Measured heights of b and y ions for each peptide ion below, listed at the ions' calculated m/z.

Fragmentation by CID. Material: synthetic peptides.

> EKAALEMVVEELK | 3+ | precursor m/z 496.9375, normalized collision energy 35
200.613; I=10 "b4++"
258.145; I=10 "b2"
260.197; I=50 "y2"
309.179; I=220 "y5++"
321.676; I=310 "b6++"
358.713; I=240 "y6++"
387.197; I=100 "b7++"
389.239; I=40 "y3"
424.233; I=280 "y7++"
436.731; I=480 "b8++"
486.265; I=200 "b9++"
488.755; I=10 "y8++"
513.303; I=10 "b5"
518.282; I=360 "y4"
545.297; I=20 "y9++"
550.786; I=50 "b10++"
615.308; I=70 "b11++"
616.334; I=30 "y11++"
617.350; I=1000 "y5"
642.346; I=140 "b6"
671.850; I=70 "b12++"
680.381; I=20 "y12++"
716.419; I=250 "y6"
773.386; I=150 "b7"
847.459; I=110 "y7"
872.455; I=70 "b8"

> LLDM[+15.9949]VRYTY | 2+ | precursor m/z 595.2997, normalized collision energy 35
182.081; I=130 "y1"
227.175; I=220 "b2"
283.129; I=150 "y2"
342.202; I=100 "b3"
372.707; I=20 "b6++"
424.702; I=30 "y6++"
446.192; I=110 "y3"
454.239; I=70 "b7++"
482.216; I=230 "y7++"
489.238; I=100 "b4"
504.763; I=910 "b8++"
538.758; I=140 "y8++"
588.306; I=50 "b5"
602.293; I=400 "y4"
701.362; I=220 "y5"
744.407; I=280 "b6"
848.397; I=160 "y6"
907.471; I=250 "b7"
963.424; I=1000 "y7"
1008.518; I=450 "b8"
1076.508; I=60 "y8"

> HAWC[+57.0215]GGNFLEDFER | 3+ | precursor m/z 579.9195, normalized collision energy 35
175.119; I=40 "y1"
304.162; I=100 "y2"
335.132; I=20 "b6++"
348.153; I=60 "y5++"
392.153; I=40 "b7++"
395.183; I=40 "b3"
404.695; I=240 "y6++"
451.230; I=200 "y3"
465.687; I=760 "b8++"
478.230; I=220 "y7++"
522.229; I=960 "b9++"
535.251; I=70 "y8++"
555.213; I=50 "b4"
566.257; I=330 "y4"
586.751; I=40 "b10++"
592.273; I=10 "y10++"
612.235; I=20 "b5"
644.264; I=100 "b11++"
669.256; I=40 "b6"
672.288; I=20 "y11++"
695.299; I=1000 "y5"
717.798; I=90 "b12++"
765.328; I=10 "y12++"
782.320; I=170 "b13++"
783.299; I=170 "b7"
808.384; I=470 "y6"
930.368; I=310 "b8"
955.452; I=140 "y7"
1043.452; I=40 "b9"

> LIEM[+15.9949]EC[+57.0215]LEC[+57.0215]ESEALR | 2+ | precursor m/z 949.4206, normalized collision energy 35
288.203; I=60 "y2"
356.218; I=20 "b3"
359.240; I=190 "y3"
488.283; I=140 "y4"
503.253; I=50 "b4"
575.315; I=380 "y5"
632.296; I=100 "b5"
633.776; I=40 "y10++"
698.298; I=30 "y11++"
704.357; I=270 "y6"
771.815; I=180 "y12++"
792.327; I=140 "b6"
836.337; I=500 "y13++"
864.388; I=1000 "y7"
892.879; I=40 "y14++"
905.411; I=260 "b7"
993.431; I=740 "y8"
1034.453; I=280 "b8"
1106.515; I=400 "y9"
1194.484; I=110 "b9"
1266.545; I=480 "y10"
1323.526; I=170 "b10"
1395.588; I=270 "y11"
1410.559; I=70 "b11"
1539.601; I=100 "b12"
1542.623; I=110 "y12"
1610.638; I=100 "b13"
1671.666; I=70 "y13"
1723.722; I=160 "b14"

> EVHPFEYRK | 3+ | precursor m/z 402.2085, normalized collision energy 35
183.592; I=20 "b3++"
233.642; I=170 "y3++"
303.214; I=20 "y2"
366.177; I=30 "b3"
370.174; I=20 "b6++"
371.698; I=30 "y5++"
420.224; I=1000 "y6++"
466.277; I=50 "y3"
488.754; I=70 "y7++"
529.756; I=40 "b8++"
538.288; I=20 "y8++"
595.320; I=40 "y4"
742.388; I=10 "y5"

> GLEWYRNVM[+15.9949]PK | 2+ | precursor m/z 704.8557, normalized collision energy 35
244.166; I=312 "y2"
555.282; I=250 "y8++"
619.803; I=125 "y9++"
676.345; I=125 "y10++"
923.477; I=62 "y7"
1018.510; I=250 "b8"
1165.546; I=1000 "b9"

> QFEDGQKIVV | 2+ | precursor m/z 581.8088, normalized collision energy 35
217.155; I=121 "y2"
276.134; I=34 "b2"
405.177; I=34 "b3"
417.193; I=17 "b7++"
444.245; I=17 "y8++"
458.334; I=86 "y4"
473.735; I=328 "b8++"
520.204; I=17 "b4"
523.269; I=1000 "b9++"
643.414; I=34 "y6"
705.284; I=103 "b6"
758.441; I=52 "y7"
833.379; I=52 "b7"
887.483; I=52 "y8"
946.463; I=172 "b8"
1045.531; I=34 "b9"

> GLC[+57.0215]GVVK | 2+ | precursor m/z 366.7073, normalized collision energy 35
147.113; I=80 "y1"
171.113; I=260 "b2"
246.181; I=60 "y2"
281.655; I=150 "y5++"
331.143; I=160 "b3"
338.197; I=150 "y6++"
345.250; I=70 "y3"
388.165; I=10 "b4"
402.271; I=170 "y4"
487.233; I=40 "b5"
562.302; I=1000 "y5"
586.302; I=120 "b6"